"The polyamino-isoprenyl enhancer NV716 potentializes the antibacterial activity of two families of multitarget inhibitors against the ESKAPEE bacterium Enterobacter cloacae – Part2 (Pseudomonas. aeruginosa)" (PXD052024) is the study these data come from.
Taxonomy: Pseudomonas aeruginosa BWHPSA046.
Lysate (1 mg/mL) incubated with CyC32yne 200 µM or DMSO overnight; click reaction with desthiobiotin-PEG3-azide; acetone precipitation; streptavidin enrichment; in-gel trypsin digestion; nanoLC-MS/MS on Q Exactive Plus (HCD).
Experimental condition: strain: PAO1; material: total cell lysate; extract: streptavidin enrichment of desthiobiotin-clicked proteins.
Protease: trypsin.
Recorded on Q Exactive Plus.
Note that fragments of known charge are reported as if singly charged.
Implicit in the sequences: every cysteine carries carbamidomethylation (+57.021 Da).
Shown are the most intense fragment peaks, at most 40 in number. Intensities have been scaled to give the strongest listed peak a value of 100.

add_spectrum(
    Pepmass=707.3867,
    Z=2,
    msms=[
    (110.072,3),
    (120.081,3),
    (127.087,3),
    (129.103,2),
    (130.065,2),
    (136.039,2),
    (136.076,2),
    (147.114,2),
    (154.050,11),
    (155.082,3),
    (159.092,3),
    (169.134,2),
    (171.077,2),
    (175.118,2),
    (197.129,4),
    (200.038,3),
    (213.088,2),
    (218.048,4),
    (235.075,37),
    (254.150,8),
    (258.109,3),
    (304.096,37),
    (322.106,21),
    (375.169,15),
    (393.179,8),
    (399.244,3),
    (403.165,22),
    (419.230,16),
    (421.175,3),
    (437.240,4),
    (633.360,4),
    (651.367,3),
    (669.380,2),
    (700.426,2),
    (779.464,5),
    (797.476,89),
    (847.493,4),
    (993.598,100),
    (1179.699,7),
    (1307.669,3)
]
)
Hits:
1) SM[+15.9949]SVPVPPLETLK: very high
Mods: oxidation on M2
Error: +0.2 ppm
Source protein: Pyruvate dehydrogenase E1 component (aceE, Q59637)
Residues: 463-475
Species: Pseudomonas aeruginosa
Observed mass: 1412.759 Da
Fragment ions:
129.103,y1-H2O
147.114,y1
169.134,int VP-CO
171.077,b2-CH4SO
197.129,int VP
235.075,b2
258.109,b3-CH4SO
304.096,b3-H2O
322.106,b3
393.179,a4
399.244,y7^2+
403.165,b4-H2O
421.175,b4
437.240,int PPLE
633.360,int PVPPLE
651.367,int PPLETL
700.426,y6
779.464,y7-H2O
797.476,y7
993.598,y9
1179.699,y11